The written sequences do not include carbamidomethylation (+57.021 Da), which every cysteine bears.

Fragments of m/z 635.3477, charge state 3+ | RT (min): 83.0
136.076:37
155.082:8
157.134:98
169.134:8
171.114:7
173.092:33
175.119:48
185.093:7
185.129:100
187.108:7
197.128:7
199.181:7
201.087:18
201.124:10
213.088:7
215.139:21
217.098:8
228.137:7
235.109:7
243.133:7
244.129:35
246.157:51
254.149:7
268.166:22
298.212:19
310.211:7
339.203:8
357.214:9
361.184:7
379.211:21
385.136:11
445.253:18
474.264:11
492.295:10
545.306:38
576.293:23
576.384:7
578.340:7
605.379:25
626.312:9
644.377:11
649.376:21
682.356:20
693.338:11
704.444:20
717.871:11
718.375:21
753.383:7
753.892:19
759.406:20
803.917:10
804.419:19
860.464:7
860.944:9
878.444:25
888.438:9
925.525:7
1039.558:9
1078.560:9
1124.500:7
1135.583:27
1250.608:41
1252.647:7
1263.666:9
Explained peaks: 578.340 y4, 649.376 y5 +A, 878.444 y7 +ND, 1078.560 y9 +SL, 1135.583 y10 +G, 1250.608 y11 +D, 682.356 y12²⁺ +L, 717.871 y13²⁺ +A, 753.383 y14²⁺ +A, 803.917 y15²⁺ +T, 860.464 y16²⁺ +L, 185.129 b2 +AL, 298.212 b3 +L, 157.134 a2, 244.129 internal TAA, 357.214 internal LTAA, 804.419 y15²⁺ 13C
Peptide: ALLTAALDGSLNDAQFRK (99%)
Calculated monoisotopic mass: 1903.0163 Da; Explained intensity: 40%; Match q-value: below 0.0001; From protein: Phosphoenolpyruvate carboxykinase (ATP) (pckA, A1B5Z2); Taxon: Paracoccus denitrificans; Precursor neutral mass: 1903.021 Da; Order taken from the database: A1-L2, S10-L11, N12-D13, Q15-K18

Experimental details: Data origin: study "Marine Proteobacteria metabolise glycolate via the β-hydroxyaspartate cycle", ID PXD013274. Source organism: Paracoccus denitrificans PD1222. Conditions of this sample: strain: PD1222; material: cells; time: mid-exponential phase; extract: SDS lysate, tryptic peptides (SP3). The proteins underwent trypsin digestion. Data were collected on Q Exactive.